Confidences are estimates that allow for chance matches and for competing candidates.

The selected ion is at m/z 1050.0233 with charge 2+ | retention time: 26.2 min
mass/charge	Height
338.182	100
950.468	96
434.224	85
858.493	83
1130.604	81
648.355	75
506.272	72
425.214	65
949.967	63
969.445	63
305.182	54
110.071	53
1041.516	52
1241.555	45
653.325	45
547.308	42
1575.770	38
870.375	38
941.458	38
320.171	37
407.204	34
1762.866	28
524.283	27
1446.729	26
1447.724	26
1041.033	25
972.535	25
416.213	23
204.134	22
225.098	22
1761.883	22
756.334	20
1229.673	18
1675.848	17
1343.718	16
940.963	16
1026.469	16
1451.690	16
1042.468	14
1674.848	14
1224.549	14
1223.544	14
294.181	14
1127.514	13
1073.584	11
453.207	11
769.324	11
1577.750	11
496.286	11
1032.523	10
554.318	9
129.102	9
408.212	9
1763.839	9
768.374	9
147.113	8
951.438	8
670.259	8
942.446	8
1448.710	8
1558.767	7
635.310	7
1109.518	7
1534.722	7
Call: SIHSVECNVGTNPITIETGK, 99%
Modified residues: none | Elemental formula: C88H147N25O32S | Explained intensity: 91% | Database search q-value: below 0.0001 | Source protein: Polyribonucleotide nucleotidyltransferase (pnp, B2UNA9) | Position in protein: 2-21 | Organism: Akkermansia muciniphila | Order not fixed by the main ion series: S1-I2, P13-I14
Labelled peaks: immonium H = 110.07; y1-H2O = 129.10; y1 = 147.11; y2 = 204.13; int(HS) = 225.10; y3 = 305.18; b3-H2O = 320.17; b3 = 338.18; b4-H2O = 407.20; y4-H2O = 416.21; b4 = 425.21; y4 = 434.22; int(HSVE) = 453.21; a5 = 496.29; b5-H2O = 506.27; b5 = 524.28; y5 = 547.31; int(PITIE) = 554.32; b6-H2O = 635.31; y6 = 648.36; b6 = 653.33; b7 = 756.33; y8 = 858.49; b8 = 870.38; y18-H2O 2+ = 940.96; y18-NH3 2+ = 941.46; y18 2+ = 949.97; y18 2+ 13C = 950.47; b9-H2O = 951.44; b9 = 969.45; y9 = 972.54; b10 = 1026.47; prec-NH3 2+ = 1041.52; y10 = 1073.58; b11 = 1127.51; y11 = 1130.60; b12-H2O = 1223.54; b12-H2O 13C = 1224.55; y12 = 1229.67; b12 = 1241.56; y13 = 1343.72; y14 = 1446.73; y14 13C = 1447.72; b14 = 1451.69; b15-H2O = 1534.72; y15 = 1575.77; y16 = 1674.85; y16 13C = 1675.85; y17 = 1761.88

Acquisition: The analysed material came from Akkermansia muciniphila ATCC BAA-835. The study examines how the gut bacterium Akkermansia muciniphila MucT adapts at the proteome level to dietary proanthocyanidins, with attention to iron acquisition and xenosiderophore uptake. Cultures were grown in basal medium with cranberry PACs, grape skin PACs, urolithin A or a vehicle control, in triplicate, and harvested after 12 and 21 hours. Conditions of this sample: strain: MucT (ATCC BAA-835); material: cells; medium: basal medium; treatment: vehicle control; time: 21 h. Digestion was done with trypsin. MS instrument: Orbitrap Exploris 480 | fragmentation: HCD.